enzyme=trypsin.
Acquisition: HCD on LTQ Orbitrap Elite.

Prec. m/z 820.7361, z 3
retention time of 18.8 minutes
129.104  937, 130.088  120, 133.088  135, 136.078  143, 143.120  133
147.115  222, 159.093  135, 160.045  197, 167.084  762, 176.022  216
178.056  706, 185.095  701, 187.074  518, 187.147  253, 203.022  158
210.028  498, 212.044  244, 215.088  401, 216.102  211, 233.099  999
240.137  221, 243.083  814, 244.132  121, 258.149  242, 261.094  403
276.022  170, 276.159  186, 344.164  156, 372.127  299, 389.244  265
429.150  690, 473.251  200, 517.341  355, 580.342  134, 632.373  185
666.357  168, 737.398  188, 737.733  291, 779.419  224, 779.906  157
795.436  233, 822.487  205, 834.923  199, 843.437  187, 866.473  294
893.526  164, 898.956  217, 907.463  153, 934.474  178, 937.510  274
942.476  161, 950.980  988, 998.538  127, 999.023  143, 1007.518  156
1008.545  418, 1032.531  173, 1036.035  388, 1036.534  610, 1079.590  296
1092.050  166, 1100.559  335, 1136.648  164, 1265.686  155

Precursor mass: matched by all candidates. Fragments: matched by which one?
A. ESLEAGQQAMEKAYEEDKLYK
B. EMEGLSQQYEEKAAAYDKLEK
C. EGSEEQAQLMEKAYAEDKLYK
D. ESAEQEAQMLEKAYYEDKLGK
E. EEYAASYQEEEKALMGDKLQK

Answer: B

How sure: 90%
Peaks accounted for: 147.115 (y1), 276.159 (y2), 389.244 (y3), 517.341 (y4), 632.373 (y5), 795.436 (y6), 866.473 (y7), 937.510 (y8), 1008.545 (y9), 1136.648 (y10), 1265.686 (y11), 843.437 (y14(2+)), 907.463 (y15(2+)), 950.980 (y16(2+)), 1007.518 (y17(2+)), 1036.035 (y18(2+)), 1100.559 (y19(2+)), 261.094 (b2), 129.104 (y1-H2O), 130.088 (y1-NH3), 258.149 (y2-H2O), 834.923 (y14-NH3(2+)), 898.956 (y15-NH3(2+)), 1092.050 (y19-NH3(2+)), 243.083 (b2-H2O), 372.127 (b3-H2O), 429.150 (b4-H2O), 233.099 (a2), 187.074 (internal-EG), 216.102 (internal-SQ), 244.132 (internal-DK), 344.164 (internal-SQQ), 136.078 (immonium Y), 1036.534 (y18(2+) M+1)